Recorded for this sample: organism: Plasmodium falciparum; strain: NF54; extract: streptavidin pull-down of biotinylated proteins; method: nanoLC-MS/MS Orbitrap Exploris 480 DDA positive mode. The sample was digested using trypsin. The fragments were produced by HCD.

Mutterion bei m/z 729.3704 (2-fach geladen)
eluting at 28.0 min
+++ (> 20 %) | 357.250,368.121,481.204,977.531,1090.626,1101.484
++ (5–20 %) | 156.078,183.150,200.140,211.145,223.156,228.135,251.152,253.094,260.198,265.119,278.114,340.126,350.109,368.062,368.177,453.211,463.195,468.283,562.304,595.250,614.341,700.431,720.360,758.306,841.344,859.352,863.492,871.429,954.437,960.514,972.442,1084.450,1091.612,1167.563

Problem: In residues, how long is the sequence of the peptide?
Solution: Length: 12 residues.

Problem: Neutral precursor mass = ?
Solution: Computed: 1456.726 Da. Method: (m/z − 1.00728) × 2.

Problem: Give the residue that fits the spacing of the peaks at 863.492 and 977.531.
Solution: Measured gap 114.039 versus residue mass 114.043: a match to asparagine (N).

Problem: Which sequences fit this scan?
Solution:
#1 DDHINYTLEPLK	firm, 99%

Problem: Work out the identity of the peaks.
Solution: int. PL-CO (183.150), int. IN-CO (200.140), int. PL (211.145), int. HI-CO (223.156), int. IN (228.135), int. HI (251.152), int. DH (253.094), y2 (260.198), int. YT (265.119), int. NY (278.114), a3 (340.126), b3-H2O (350.109), y3 (357.250), b3 (368.121), a4 (453.211), b4-H2O (463.195), y4-H2O (468.283), b4 (481.204), b5 (595.250), y10²⁺ (614.341), y6 (700.431), prec-H2O²⁺ (720.360), b6 (758.306), b7-H2O (841.344), b7 (859.352), y7 (863.492), b8-H2O (954.437), y8-NH3 (960.514), b8 (972.442), y8 (977.531), b9-NH3 (1084.450), y9 (1090.626), b9 (1101.484)

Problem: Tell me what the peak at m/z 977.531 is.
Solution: What appears at m/z 977.531 is y8, namely the last 8 residues (NYTLEPLK), charge 1+.

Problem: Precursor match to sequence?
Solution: A theoretical m/z of 729.3672 puts the error at +4.4 ppm.

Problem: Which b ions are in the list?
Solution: b3, b4, b5, b6, b7, b8 and b9.